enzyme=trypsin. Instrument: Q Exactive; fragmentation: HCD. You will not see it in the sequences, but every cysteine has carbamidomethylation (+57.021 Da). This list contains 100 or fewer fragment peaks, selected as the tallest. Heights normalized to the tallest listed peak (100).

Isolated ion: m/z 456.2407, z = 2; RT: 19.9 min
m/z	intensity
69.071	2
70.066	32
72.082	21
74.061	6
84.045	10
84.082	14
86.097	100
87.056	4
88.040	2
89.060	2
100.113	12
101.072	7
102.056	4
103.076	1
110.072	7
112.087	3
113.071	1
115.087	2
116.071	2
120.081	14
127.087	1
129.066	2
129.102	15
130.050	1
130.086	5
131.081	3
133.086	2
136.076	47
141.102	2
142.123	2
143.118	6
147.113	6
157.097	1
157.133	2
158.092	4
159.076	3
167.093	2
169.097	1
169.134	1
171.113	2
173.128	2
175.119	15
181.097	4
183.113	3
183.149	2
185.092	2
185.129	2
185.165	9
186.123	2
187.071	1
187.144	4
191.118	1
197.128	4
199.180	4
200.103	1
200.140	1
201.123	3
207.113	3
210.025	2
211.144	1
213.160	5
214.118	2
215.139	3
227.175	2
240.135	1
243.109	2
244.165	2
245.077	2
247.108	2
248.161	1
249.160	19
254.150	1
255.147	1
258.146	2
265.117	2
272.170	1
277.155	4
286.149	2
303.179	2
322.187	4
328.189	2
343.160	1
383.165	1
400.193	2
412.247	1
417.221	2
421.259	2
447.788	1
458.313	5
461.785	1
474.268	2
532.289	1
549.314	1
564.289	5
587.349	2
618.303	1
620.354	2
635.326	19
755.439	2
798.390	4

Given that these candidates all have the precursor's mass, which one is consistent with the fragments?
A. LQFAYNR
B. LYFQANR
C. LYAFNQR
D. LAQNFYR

Candidate C, LYAFNQR.

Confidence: 99%
Peak annotations: 84.045 = imm(Q-NH3), 86.097 = imm(L/I), 87.056 = imm(N), 101.072 = imm(Q), 112.087 = imm(R-NH3), 120.081 = imm(F), 136.076 = imm(Y), 158.092 = y1-NH3, 175.119 = y1, 243.109 = int. NQ, 249.160 = a2, 277.155 = b2, 286.149 = y2-NH3, 303.179 = y2, 400.193 = y3-NH3, 417.221 = y3, 564.289 = y4, 618.303 = y5-NH3, 635.326 = y5, 798.390 = y6